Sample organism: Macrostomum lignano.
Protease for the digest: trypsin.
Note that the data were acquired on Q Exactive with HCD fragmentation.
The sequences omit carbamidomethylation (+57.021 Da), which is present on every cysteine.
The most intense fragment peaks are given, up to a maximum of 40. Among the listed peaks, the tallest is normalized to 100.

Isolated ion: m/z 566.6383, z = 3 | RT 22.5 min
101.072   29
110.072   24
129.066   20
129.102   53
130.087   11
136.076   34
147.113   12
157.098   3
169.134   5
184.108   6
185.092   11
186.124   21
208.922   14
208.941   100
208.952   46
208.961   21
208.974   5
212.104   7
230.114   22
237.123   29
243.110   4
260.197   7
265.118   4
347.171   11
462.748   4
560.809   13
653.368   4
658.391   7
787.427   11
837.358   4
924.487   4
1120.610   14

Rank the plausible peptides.
GATYGKPVHEGVNQLK
Posterior probability: 99%

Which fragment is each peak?
147.113 -> y1 +K, 260.197 -> y2 +L, 658.391 -> y6, 787.427 -> y7 +E, 924.487 -> y8 +H, 462.748 -> y8^2, 1120.610 -> y10 +PV, 560.809 -> y10^2, 653.368 -> y12^2 +GK, 129.066 -> b2 +GA, 230.114 -> b3 +T, 129.102 -> y1-H2O, 130.087 -> y1-NH3, 212.104 -> b3-H2O, 101.072 -> a2, 110.072 -> immonium H, 136.076 -> immonium Y

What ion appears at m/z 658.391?
The annotation at m/z 658.391 is y6, which stands for the last 6 residues (GVNQLK), charge 1+.

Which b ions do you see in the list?
b2 and b3.